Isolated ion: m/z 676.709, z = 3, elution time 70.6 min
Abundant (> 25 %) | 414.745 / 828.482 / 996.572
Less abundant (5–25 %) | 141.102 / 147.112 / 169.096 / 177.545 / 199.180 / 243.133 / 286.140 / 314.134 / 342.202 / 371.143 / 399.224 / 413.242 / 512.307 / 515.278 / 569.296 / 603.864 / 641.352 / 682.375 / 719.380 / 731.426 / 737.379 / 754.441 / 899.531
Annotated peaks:
147.112  y1 +K
731.426  y7
828.482  y8 +P
414.745  y8^2
899.531  y9 +A
996.572  y10 +P
342.202  b3 +LLD
413.242  b4 +A
512.307  b5 +V
754.441  b7 +LE
199.180  a2
141.102  internal-PA-28
169.096  internal-PA
243.133  internal-LE
286.140  internal-DAV
314.134  internal-PTD
399.224  internal-LDAV
569.296  internal-PTDIAA
Proposed peptide: LLDAVLEFMPAPTDIAAIK
P(correct): 0.99
Could also be: none
Modifications: none
Theoretical neutral mass: 2027.1013 Da
Share of listed intensity explained: 83%
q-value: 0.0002
From protein: Elongation factor G (fusA, B0MHE9)
Observed mass: 2027.105 Da
Order not fixed by the main ion series: L1-D3, L6-E7, F8-M9, T13-I18

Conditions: Species in the dataset: Anaerostipes caccae and Pseudoramibacter alactolyticus. Digestion of the proteins employed trypsin. Spectra were recorded on Q Exactive using HCD fragmentation.